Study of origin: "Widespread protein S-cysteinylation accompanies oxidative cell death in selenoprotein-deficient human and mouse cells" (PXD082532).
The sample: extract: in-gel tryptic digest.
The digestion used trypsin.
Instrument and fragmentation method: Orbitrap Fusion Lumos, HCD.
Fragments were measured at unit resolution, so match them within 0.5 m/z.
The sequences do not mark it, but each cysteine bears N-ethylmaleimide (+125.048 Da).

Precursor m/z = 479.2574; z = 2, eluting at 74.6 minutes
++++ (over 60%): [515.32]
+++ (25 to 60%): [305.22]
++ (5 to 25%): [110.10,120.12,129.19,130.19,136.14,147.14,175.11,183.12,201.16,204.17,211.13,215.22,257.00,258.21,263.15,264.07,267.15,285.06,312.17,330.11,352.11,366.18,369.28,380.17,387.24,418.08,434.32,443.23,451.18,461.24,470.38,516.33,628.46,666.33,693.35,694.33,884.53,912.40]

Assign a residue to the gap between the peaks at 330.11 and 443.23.
The residue matching the gap of 113.12 is leucine or isoleucine (L/I), residue mass 113.08.

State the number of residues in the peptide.
Residue count: 8.

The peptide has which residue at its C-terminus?
Residue: lysine (K).

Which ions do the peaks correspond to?
y5 515.32, y3 305.22, y5 isotope 516.33, y1-H2O 129.19, y6 628.46, b2-H2O 312.17, y1 147.14, y2 204.17, b2 330.11, b3 443.23, parent-H2O++ 470.38, a1 201.16

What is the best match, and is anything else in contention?
CTLPLTGK (prob. 99%)

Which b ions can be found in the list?
b2 and b3.

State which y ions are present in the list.
y1, y2, y3, y5 and y6.

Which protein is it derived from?
Succinyl-CoA:3-ketoacid coenzyme A transferase 1, mitochondrial (OXCT1, P55809, Homo sapiens), residues 456 to 463 (other genes whose proteins hold it: 1).